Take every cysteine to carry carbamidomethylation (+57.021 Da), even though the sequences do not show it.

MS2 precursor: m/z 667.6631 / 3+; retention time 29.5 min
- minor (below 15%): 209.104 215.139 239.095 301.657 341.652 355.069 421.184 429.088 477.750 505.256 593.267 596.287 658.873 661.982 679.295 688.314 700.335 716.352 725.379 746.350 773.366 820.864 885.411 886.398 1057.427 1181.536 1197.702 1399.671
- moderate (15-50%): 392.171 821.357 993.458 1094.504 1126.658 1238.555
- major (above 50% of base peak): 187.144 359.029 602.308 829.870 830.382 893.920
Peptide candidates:
#1 TIKPGEHGSTYGGNPLGCR, 0.99
Mods: only the fixed ones
Elemental formula: C84H133N27O28S
Calculated mass: 1999.9534 Da
Error: +7.0 ppm
Bond coverage: 12 of 18
Source protein: Ornithine aminotransferase, mitochondrial (OAT, P04181)
Order taken from the database: T1-I2, P4-E6, Y11-G12, G17-R19
Fragment ions: y3 (392.17) | y4 (505.26) | y5 (602.31) | y5^2 (301.66) | y6 (716.35) | y7 (773.37) | y9 (993.46) | y10 (1094.50) | y11 (1181.54) | y12 (1238.56) | y13^2 (688.31) | y16^2 (829.87) | y17^2 (893.92) | b2 (215.14) | b14 (1399.67) | b14^2 (700.34) | y16-H2O^2 (820.86) | y16-NH3^2 (821.36) | y17-NH3^2 (885.41) | a2 (187.14) | precursor-NH3^3 (661.98) | internal PGEH (421.18)

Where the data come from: Derived from Homo sapiens. Recorded for this sample: run type: fraction series; material: cell lysate tryptic digest; method: 2D SCX-RP UHPLC-MS/MS, short gradients; fraction: SCX 500 mM salt step. Fragmentation | HCD.